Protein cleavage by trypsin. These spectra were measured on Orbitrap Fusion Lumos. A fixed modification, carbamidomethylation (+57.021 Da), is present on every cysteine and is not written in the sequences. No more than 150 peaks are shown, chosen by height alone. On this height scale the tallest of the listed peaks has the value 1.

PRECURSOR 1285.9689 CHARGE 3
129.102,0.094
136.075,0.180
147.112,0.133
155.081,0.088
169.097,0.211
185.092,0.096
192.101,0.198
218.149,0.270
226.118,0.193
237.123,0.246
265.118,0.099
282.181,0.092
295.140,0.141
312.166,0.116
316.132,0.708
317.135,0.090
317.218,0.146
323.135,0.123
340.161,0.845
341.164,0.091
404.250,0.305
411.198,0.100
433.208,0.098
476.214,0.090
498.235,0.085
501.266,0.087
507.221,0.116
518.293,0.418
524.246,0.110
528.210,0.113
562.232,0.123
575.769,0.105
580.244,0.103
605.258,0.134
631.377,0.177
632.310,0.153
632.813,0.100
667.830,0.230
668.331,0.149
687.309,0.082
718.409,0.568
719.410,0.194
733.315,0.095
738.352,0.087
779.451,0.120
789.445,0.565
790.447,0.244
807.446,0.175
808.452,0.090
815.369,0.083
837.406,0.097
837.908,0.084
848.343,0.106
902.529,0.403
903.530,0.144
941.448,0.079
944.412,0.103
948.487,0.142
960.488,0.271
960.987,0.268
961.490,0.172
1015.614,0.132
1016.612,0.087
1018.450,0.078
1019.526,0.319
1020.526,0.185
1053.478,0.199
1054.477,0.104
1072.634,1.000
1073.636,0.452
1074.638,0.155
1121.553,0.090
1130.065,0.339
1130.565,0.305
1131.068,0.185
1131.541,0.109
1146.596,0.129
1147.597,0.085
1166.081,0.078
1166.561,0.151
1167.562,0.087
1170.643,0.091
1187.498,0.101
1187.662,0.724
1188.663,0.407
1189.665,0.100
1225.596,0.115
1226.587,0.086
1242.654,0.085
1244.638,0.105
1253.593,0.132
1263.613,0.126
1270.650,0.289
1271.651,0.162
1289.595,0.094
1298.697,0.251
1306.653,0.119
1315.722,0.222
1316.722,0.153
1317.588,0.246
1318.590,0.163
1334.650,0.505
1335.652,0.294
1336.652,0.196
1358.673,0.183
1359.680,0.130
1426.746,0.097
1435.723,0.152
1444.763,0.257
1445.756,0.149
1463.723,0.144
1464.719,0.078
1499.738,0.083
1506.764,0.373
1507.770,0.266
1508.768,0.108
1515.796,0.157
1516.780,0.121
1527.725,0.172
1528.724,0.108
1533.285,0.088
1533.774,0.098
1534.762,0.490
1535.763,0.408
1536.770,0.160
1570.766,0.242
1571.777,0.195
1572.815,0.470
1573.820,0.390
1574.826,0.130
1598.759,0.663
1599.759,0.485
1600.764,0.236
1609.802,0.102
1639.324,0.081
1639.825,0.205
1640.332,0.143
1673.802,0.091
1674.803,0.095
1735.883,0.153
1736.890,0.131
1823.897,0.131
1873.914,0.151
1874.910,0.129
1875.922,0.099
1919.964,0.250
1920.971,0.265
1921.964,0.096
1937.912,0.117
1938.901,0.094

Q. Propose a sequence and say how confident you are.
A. YTPAM[Oxidation]PDGRPSGAPLAPGANPSYGAEQNGLLASLNSVAK
Chance of being right: 95%

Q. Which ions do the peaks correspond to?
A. 1072.634: y11 | 340.161: internal-PGAN | 316.132: internal-PAM[Oxidation] | 1598.759: b16 | 718.409: y7 | 789.445: y8 | 1534.762: b16-64 | 1599.759: b16 13C | 1073.636: y11 13C | 518.293: y5 | 1535.763: b16-64 13C | 902.529: y9 | 404.250: y4 | 218.149: y2 | 237.123: a2 | 1317.588: b13 | 790.447: y8 13C | 1570.766: a16 | 1600.764: b16 13C2 | 1571.777: a16 13C | 719.410: y7 13C | 226.118: internal-GAP | 136.075: immonium Y | 631.377: y6 | 1527.725: b15 | 1318.590: b13 13C | 1536.770: b16-64 13C2 | 1074.638: y11 13C2 | 1873.914: b20-64 | 317.218: y3 | 1463.723: b15-64 | 903.530: y9 13C | 605.258: internal-PSYGAE | 147.112: y1 | 1253.593: b13-64 | 1015.614: y10 | 1874.910: b20-64 13C | 562.232: b5-18 | 1937.912: b20 | 528.210: internal-PAM[Oxidation]PD | 524.246: internal-PGANPS | 1528.724: b15 13C | 580.244: b5 | 265.118: b2 | 1875.922: b20-64 13C2 | 433.208: b4 | 1426.746: y14-17 | 129.102: y1-18 | 1289.595: a13 | 1938.901: b20 13C | 282.181: internal-APL | 341.164: internal-PGAN 13C | 476.214: internal-PSYGA | 317.135: internal-PAM[Oxidation] 13C | 501.266: y5-17 | 1016.612: y10 13C | 1499.738: a15 | 941.448: b9-64 | 1464.719: b15-64 13C

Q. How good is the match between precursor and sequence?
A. The mass error is -1.3 ppm, as the calculated m/z is 1285.9705.

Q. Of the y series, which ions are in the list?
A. y1, y2, y3, y4, y5, y6, y7, y8, y9, y10 and y11.